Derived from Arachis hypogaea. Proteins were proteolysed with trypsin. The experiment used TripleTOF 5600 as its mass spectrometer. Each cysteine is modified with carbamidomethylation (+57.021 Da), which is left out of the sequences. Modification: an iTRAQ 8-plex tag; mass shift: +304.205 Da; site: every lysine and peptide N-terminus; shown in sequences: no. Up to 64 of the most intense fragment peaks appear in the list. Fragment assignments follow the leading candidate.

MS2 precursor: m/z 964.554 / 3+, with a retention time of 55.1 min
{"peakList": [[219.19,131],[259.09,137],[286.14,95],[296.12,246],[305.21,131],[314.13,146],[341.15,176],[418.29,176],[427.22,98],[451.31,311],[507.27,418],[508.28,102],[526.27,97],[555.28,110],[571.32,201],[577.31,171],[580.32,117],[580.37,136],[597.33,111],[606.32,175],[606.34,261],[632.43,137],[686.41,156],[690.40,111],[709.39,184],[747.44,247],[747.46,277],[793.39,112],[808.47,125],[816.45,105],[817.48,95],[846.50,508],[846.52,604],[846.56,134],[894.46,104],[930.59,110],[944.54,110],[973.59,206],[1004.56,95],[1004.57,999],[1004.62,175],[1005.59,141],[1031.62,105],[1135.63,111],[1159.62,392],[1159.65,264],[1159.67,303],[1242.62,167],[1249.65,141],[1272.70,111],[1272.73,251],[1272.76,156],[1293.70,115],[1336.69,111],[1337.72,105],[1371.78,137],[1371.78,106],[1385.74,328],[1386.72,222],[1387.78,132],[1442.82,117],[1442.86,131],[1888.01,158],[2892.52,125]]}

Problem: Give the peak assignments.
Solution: 451.31 [y1 +K], 580.37 [y2 +E], 808.47 [y4 +VE], 1135.63 [y7 +MPV], 1249.65 [y8 +N], 1336.69 [y9 +S], 418.29 [b1 +I], 632.43 [b3 +TL], 747.46 [b4 +D], 846.52 [b5 +V], 1159.65 [b8 +PSE], 1272.73 [b9 +L], 1371.78 [b10 +V], 1442.86 [b11 +A], 1888.01 [b15], 296.12 [internal PSE-H2O], 314.13 [internal PSE]

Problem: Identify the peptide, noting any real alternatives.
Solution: ITLDVPSELVALSNMPVVEEK [0.99]

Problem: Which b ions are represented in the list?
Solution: b1, b3, b4, b5, b8, b9, b10, b11 and b15.